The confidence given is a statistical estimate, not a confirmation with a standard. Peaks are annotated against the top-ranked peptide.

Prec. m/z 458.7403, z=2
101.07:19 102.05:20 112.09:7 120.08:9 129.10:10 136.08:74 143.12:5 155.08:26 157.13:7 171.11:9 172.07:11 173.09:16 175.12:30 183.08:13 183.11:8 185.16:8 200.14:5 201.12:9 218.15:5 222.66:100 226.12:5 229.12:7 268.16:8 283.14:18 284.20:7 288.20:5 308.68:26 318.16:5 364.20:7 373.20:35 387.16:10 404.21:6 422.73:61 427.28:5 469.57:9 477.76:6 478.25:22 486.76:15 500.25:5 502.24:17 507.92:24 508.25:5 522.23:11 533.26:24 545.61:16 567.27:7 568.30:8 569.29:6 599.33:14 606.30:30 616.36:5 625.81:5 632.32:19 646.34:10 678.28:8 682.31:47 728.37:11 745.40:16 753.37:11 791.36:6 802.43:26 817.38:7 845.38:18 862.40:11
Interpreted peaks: y5 at 533.26, y6 at 646.34, y7 at 745.40, b2 at 172.07, y1-H2O at 129.10, y7-NH3 at 728.37
Candidate: GNVLDVDGK (probable)
Mods: none
Formula: C38H65N11O15
Calculated mass: 915.4662 Da
Precursor error: -0.1 ppm
Share of listed intensity explained: 8%
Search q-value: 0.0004
Order not shown by the fragments: G1-N2, D5-K9
Another precursor seems to contribute: LGLVEGEAK, 2+, precursor 458.26. Ions: b2 at 171.11, y2 at 218.15, b3 at 284.20, y4 at 404.21, y6 at 632.32, y8 at 802.43

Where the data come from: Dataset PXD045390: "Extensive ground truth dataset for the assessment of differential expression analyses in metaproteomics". Protease: trypsin. The mass spectrometer used was Orbitrap Exploris 480, with HCD as the fragmentation method.